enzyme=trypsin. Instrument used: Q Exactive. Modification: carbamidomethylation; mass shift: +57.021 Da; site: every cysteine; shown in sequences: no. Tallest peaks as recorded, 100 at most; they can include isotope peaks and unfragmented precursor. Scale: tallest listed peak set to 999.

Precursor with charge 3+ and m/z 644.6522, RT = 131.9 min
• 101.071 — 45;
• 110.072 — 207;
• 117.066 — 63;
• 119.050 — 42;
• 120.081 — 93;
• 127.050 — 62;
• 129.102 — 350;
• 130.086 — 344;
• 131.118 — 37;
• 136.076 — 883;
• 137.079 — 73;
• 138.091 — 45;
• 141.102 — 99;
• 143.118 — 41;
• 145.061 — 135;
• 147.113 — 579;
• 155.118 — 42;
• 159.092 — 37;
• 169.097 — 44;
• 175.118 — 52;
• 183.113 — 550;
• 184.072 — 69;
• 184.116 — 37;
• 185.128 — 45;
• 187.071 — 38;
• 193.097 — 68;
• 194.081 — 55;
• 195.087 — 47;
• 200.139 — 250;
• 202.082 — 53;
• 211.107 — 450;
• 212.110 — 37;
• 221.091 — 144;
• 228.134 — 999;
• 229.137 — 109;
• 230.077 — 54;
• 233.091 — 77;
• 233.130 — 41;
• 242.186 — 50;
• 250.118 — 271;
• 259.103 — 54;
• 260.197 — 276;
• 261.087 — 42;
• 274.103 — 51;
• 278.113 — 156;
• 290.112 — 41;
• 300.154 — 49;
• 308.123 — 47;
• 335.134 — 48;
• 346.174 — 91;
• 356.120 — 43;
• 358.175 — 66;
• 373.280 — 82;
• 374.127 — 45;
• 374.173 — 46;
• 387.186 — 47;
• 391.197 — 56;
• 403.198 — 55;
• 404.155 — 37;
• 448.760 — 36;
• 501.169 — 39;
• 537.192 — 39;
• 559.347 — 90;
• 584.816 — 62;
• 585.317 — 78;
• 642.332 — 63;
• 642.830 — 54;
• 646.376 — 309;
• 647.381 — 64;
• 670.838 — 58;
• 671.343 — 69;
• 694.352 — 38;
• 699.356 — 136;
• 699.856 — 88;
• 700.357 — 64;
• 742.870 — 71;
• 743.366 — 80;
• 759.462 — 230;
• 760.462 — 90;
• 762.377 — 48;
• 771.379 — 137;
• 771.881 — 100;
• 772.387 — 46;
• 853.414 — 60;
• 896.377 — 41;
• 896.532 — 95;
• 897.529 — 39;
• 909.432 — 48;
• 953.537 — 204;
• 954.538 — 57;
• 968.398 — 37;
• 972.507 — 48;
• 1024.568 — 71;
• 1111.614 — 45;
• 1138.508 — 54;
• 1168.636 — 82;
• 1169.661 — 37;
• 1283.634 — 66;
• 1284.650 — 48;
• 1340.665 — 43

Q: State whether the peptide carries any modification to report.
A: Yes. Reportable: deamidation on N8.

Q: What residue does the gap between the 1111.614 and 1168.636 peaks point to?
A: Gap: 57.022 | Match: glycine (G) | Residue mass: 57.021

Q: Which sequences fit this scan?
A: LNYGSGGN(+0.98)GSAGHLSGELLK [almost certain, 99%]

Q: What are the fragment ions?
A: 110.072 imm H; 117.066 int. GS-CO; 127.050 int. GS-H2O; 129.102 y1-H2O; 130.086 y1-NH3; 136.076 imm Y; 137.079 imm Y+i; 145.061 int. GS; 147.113 y1; 184.072 int. GSG-H2O; 187.071 int. GE; 193.097 int. YG-CO; 195.087 int. GH; 200.139 a2; 202.082 int. GSG; 211.107 b2-NH3; 212.110 b2-NH3+i; 221.091 int. YG; 228.134 b2; 229.137 b2+i; 230.077 int. GGN(+0.98); 242.186 y2-H2O; 250.118 int. NY-CO; 259.103 int. GSGG; 260.197 y2; 274.103 int. SGE; 278.113 int. NY; 290.112 int. YGS-H2O; 300.154 int. GEL; 308.123 int. YGS; 335.134 int. NYG; 373.280 y3; 374.173 b3-NH3; 387.186 int. LSGE; 391.197 b3; 448.760 y8(2+); 559.347 y5; 584.816 y12(2+); 585.317 y12(2+)+i; 642.332 y13(2+); 642.830 y13(2+)+i; 646.376 y6; 647.381 y6+i; 670.838 y14(2+); 671.343 y14(2+)+i; 699.356 y15(2+); 699.856 y15(2+)+i; 700.357 y15(2+)+2i; 742.870 y16(2+); 743.366 y16(2+)+i; 759.462 y7; 760.462 y7+i; 762.377 y17-H2O(2+); 771.379 y17(2+); 771.881 y17(2+)+i; 772.387 y17(2+)+2i; 896.532 y8; 897.529 y8+i; 953.537 y9; 954.538 y9+i; 1024.568 y10; 1111.614 y11; 1168.636 y12; 1283.634 y13; 1340.665 y14

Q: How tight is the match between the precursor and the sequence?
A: The theoretical value, m/z 644.6534, yields a relative error of -1.9 ppm.

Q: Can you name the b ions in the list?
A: b2 and b3.

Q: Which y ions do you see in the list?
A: y1, y2, y3, y5, y6, y7, y8, y9, y10, y11, y12, y13, y14, y15, y16 and y17.